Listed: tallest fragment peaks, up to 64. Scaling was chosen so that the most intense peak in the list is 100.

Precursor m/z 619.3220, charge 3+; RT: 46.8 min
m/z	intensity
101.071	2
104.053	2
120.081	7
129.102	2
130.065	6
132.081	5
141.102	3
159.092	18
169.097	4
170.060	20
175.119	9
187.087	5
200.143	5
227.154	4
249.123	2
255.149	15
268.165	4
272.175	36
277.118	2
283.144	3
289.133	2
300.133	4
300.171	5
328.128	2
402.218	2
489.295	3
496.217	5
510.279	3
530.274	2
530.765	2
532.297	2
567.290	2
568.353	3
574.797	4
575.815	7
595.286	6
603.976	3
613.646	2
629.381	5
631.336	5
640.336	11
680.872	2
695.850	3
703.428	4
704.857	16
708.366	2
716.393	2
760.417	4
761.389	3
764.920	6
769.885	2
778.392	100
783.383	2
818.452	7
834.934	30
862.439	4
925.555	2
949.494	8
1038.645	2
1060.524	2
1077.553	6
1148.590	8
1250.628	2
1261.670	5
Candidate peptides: none found

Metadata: The sample was prepared from Akkermansia muciniphila ATCC BAA-835. Experimental condition: strain: MucT (ATCC BAA-835); material: cells; medium: basal medium; treatment: vehicle control; time: 21 h. Peptides were generated by digestion with trypsin. Acquired on Orbitrap Exploris 480 with HCD.